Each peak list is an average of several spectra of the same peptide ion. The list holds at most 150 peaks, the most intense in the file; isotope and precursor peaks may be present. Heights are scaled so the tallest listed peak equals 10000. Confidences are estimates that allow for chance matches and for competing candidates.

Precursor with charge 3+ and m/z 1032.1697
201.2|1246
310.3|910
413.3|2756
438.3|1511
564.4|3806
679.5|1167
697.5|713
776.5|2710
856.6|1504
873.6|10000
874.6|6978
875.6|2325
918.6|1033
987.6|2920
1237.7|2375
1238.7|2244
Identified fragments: 564.4 y4 | 679.5 y5 | 776.5 y6 | 873.6 y7 | 987.6 y8 | 1237.7 y10 | 413.3 b4 | 856.6 y7-NH3 | 874.6 y7 13C | 1238.7 y10 13C
Peptide: AVLEVFVSPHSNDEFWYSNPPDLYIR
Confidence: 90%
PTMs: none
Explained intensity: 82%
Order taken from the database: A1-E4, V5-W16, Y17-S18, L23-R26

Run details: The sample was prepared from Zea mays. The fragments were produced by HCD. Fragment tolerance: 0.5 m/z.